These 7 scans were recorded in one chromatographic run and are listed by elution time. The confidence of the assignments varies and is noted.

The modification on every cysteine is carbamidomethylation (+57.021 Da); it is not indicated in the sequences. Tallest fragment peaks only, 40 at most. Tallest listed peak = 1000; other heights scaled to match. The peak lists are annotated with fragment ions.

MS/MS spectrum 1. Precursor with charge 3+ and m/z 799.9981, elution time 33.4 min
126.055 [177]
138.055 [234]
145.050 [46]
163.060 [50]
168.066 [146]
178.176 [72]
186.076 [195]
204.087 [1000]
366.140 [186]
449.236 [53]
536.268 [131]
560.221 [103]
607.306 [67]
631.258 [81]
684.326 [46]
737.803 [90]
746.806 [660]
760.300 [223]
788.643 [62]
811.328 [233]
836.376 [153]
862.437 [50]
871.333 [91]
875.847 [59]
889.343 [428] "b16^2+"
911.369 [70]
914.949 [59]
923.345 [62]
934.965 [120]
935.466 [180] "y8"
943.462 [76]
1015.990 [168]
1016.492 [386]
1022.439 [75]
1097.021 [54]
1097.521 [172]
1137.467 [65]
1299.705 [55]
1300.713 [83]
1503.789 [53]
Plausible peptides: {"NDGESNEEQESEDSVKDETEK": "very low"}

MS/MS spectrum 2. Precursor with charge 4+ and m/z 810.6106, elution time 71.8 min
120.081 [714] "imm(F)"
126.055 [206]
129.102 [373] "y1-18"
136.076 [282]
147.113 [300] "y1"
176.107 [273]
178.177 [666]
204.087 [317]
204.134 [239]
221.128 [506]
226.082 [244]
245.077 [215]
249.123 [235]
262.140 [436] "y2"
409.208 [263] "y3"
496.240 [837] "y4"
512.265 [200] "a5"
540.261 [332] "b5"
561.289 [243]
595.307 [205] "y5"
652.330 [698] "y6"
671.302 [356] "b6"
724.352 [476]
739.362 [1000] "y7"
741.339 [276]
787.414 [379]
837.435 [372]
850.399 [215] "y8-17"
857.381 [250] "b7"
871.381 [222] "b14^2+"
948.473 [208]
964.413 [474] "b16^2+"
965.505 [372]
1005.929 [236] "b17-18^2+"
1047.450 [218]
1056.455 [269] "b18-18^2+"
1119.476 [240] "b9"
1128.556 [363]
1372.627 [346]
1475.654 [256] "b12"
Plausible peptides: {"MTVAHMWFDN[Deamidated]QIHEADTTENQSGVSFDK": "low", "MTVAHMWFDNQ[Deamidated]IHEADTTENQSGVSFDK": "low"}
Same sequence; the site is what is uncertain.

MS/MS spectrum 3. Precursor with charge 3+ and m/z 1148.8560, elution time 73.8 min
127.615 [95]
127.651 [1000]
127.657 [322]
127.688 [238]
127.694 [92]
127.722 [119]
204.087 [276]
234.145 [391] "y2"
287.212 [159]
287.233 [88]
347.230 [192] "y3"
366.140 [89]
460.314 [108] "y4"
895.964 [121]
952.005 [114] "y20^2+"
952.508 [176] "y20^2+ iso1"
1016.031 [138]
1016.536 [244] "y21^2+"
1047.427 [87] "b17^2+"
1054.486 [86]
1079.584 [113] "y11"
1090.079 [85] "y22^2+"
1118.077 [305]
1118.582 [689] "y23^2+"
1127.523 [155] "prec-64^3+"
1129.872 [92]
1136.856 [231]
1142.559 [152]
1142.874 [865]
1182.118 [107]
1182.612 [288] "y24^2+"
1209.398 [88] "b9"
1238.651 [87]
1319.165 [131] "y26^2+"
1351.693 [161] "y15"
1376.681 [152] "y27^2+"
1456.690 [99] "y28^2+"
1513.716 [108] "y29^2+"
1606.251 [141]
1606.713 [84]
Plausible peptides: {"ECENCDCLQGFQ[Deamidated]LTHSLGGGTGSGM[Oxidation]GTLLISK": "low", "ECENCDCLQ[Deamidated]GFQLTHSLGGGTGSGM[Oxidation]GTLLISK": "very low", "ECENCDCLQGFQLTHSLGGGTGSGM[Oxidation]GTLLISK via the M+1 peak": "very low"}

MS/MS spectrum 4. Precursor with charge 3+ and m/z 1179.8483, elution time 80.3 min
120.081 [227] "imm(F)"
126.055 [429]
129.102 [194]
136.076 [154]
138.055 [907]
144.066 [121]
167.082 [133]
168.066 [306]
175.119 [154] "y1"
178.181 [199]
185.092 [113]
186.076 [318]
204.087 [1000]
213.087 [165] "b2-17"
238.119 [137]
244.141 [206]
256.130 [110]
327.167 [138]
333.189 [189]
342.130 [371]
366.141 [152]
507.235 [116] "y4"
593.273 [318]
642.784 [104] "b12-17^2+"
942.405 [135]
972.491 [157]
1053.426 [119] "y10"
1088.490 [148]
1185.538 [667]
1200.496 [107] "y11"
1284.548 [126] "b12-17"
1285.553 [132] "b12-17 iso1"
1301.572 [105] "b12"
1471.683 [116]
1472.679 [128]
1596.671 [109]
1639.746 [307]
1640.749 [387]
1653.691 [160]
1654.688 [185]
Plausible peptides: {"QTFTGHESDINAICFFPKGN[Deamidated]AFATGSDDATCR via the M+1 peak": "very low", "QTFTGHESDIN[Deamidated]AICFFPKGN[Deamidated]AFATGSDDATCR": "very low"}
The extra dalton could be deamidation or an isotope peak.

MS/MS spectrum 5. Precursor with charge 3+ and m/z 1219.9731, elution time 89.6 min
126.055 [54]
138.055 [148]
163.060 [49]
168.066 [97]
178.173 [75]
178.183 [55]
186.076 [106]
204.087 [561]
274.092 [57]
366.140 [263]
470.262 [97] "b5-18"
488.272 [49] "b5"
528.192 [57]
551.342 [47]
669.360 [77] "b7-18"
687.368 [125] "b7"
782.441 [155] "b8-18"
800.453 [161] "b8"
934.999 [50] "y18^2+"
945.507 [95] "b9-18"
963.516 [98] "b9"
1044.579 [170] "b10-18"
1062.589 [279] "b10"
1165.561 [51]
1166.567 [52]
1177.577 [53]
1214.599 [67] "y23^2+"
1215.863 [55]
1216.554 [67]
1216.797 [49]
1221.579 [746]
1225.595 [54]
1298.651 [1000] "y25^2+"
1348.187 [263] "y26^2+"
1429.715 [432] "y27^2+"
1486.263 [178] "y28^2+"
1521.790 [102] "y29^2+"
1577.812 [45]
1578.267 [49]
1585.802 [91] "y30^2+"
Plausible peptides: {"SITSVQAIYVPADDLTDPAPATTFAHLDATTVLSR": "low"}

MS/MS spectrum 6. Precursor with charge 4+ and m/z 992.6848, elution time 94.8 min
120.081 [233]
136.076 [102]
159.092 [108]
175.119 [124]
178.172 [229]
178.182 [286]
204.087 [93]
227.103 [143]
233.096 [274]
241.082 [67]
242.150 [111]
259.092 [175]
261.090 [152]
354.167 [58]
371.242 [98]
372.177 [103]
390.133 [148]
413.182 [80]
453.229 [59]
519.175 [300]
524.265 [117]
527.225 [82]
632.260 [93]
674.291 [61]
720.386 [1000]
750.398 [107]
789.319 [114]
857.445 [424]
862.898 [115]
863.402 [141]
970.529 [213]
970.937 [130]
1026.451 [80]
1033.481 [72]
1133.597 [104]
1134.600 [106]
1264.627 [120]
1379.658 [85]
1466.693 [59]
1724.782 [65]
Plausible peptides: no confident match

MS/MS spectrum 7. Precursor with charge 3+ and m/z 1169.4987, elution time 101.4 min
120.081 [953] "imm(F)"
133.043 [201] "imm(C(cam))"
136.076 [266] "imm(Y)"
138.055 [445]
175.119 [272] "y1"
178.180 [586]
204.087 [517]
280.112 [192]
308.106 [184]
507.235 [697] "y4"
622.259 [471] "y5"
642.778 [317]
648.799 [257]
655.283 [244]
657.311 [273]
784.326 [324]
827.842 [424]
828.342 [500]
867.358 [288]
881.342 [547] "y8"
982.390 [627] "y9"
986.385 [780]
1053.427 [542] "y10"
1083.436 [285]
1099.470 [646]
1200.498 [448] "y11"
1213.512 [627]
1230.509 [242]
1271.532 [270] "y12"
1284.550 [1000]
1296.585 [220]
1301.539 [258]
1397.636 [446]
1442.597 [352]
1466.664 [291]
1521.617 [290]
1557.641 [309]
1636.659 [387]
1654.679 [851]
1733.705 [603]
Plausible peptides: {"QS[Phospho]FTGHISDINAVSFFPSGYAFATGSDDATCR": "very low", "QSFT[Phospho]GHISDINAVSFFPSGYAFATGSDDATCR": "very low", "QSFTGHISDINAVSFFPSGY[Phospho]AFATGSDDATCR": "very low", "QSFTGHIS[Phospho]DINAVSFFPSGYAFATGSDDATCR": "very low"}
Same sequence; the site is what is uncertain.

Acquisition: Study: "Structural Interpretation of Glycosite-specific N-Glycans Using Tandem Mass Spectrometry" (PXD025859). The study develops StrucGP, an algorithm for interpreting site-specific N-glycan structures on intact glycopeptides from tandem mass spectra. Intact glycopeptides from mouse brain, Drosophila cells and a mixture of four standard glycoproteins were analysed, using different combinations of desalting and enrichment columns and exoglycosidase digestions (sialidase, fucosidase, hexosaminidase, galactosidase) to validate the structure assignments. Sample details: organism: Mus musculus; material: brain; treatment: untreated; extract: MAX glycopeptide enrichment. enzyme=trypsin. For these measurements the instrument was Orbitrap Fusion Lumos and fragmentation was done by HCD.